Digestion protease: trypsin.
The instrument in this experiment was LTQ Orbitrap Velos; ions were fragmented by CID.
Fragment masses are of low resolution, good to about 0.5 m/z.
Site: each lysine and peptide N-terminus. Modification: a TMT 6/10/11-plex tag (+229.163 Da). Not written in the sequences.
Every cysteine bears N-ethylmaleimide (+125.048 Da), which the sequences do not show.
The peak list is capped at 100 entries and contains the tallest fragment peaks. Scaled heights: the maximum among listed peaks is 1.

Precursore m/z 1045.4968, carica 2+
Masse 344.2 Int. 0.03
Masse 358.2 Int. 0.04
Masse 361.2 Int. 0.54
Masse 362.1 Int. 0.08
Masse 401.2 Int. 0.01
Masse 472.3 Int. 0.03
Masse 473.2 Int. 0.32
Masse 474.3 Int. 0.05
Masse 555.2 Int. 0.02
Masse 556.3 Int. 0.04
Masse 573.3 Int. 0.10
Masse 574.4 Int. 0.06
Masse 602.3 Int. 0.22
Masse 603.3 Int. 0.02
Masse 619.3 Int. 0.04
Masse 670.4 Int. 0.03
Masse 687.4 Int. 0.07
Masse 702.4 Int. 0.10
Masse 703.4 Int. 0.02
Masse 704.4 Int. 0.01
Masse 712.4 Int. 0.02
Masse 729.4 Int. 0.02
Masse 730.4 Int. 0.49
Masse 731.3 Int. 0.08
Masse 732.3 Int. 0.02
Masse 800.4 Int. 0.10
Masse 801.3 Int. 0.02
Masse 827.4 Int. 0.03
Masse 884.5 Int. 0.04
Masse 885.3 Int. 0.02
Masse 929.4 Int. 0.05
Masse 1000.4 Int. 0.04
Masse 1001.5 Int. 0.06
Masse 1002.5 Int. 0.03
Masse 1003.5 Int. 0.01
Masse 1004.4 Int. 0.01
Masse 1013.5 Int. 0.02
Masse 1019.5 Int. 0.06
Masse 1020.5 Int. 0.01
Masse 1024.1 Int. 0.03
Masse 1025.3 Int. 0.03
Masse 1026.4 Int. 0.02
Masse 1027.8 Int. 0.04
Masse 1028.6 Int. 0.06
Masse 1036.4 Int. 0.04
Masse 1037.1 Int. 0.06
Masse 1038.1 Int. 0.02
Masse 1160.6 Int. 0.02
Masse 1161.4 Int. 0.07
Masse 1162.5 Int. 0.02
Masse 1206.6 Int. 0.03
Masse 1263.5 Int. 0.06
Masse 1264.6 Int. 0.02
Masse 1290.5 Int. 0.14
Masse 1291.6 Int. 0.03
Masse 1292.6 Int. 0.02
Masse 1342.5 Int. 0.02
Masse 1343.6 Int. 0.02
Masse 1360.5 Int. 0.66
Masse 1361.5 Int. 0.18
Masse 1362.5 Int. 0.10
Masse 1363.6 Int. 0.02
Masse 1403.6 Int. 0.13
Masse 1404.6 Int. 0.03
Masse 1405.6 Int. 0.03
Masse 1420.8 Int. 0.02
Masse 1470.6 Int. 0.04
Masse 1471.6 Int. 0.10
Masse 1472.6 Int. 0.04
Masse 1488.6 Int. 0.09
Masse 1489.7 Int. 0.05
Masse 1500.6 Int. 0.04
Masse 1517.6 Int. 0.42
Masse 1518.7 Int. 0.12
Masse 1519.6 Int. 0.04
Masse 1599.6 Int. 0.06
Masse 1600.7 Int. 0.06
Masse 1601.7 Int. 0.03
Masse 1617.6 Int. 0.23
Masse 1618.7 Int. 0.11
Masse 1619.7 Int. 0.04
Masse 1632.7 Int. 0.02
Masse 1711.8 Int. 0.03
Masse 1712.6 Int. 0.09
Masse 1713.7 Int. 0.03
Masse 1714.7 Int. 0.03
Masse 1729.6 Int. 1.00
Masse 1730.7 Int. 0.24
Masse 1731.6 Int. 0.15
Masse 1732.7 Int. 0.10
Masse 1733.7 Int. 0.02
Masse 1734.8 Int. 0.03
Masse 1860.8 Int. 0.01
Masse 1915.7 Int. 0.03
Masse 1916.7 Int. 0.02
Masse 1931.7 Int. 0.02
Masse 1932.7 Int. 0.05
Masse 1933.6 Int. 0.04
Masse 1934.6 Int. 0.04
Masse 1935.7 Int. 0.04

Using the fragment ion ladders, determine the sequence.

Precursor m/z 1045.4968 at 2+ works out to 2088.979 Da neutral mass.

In the y series, reading runs from the C-terminus and begins at water plus a proton (19.018):
y2 361.2: +342.2 = maybe C(+125.05) + N, or R + W; order not shown
y4 573.3: +212.1 = maybe D + P, or L/I + V; order not shown
y5 687.4: +114.1 = N
y6 800.4: +113.0 = L/I
y7 929.4: +129.0 = E
y9 1206.6: +277.2 = maybe N + Y; order not shown
y10 1263.5: +56.9 = G
y11 1360.5: +97.0 = P
y12 1488.6: +128.1 = Q
y13 1617.6: +129.0 = E
y14 1732.7: +115.1 = D
MH+ - last y ion: 357.3 = Q with the terminal +229.16

b ions in order from the N-terminus, measured from a proton (1.007):
b1 358.2: +357.2 = Q with the terminal +229.16
b2 473.2: +115.0 = D
b3 602.3: +129.1 = E
b4 730.4: +128.1 = Q
b5 827.4: +97.0 = P
b6 884.5: +57.1 = G
b8 1161.4: +276.9 = maybe N + Y; order not shown
b9 1290.5: +129.1 = E
b10 1403.6: +113.1 = L/I
b11 1517.6: +114.0 = N
b13 1729.6: +212.0 = maybe D + P, or L/I + V; order not shown
b14 1915.7: +186.1 = W
Delta (MH+ - H2O - last b): 156.3 = R

What the steps support is QDEQPG(276.9 Da)ELN(212.0 Da)WR; they leave the rest open. Any L could be I.

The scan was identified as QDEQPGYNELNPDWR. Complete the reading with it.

276.9 = YN (calculated 277.106)
212.0 = PD (calculated 212.080)
The peptide's calculated mass is 2088.970 Da.

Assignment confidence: high
Ions assigned: 344.2 (y2-NH3); 358.2 (b1); 361.2 (y2); 362.1 (y2 isotope); 473.2 (b2); 474.3 (b2 isotope); 555.2 (y4-H2O); 556.3 (y4-NH3); 573.3 (y4); 602.3 (b3); 603.3 (b3 isotope); 687.4 (y5); 702.4 (a4); 730.4 (b4); 731.3 (b4 isotope); 800.4 (y6); 801.3 (y6 isotope); 827.4 (b5); 884.5 (b6); 885.3 (b6 isotope); 929.4 (y7); 1019.5 (a7); 1036.4 (precursor-H2O++); 1161.4 (b8); 1162.5 (b8 isotope); 1206.6 (y9); 1263.5 (y10); 1264.6 (y10 isotope); 1290.5 (b9); 1291.6 (b9 isotope); 1360.5 (y11); 1361.5 (y11 isotope); 1403.6 (b10); 1404.6 (b10 isotope); 1470.6 (y12-H2O); 1471.6 (y12-NH3); 1472.6 (y12-NH3 isotope); 1488.6 (y12); 1500.6 (b11-NH3); 1517.6 (b11); 1518.7 (b11 isotope); 1599.6 (y13-H2O); 1617.6 (y13); 1618.7 (y13 isotope); 1711.8 (b13-H2O); 1712.6 (b13-NH3); 1713.7 (b13-NH3 isotope); 1729.6 (b13); 1730.7 (b13 isotope); 1732.7 (y14); 1733.7 (y14 isotope); 1915.7 (b14); 1916.7 (b14 isotope)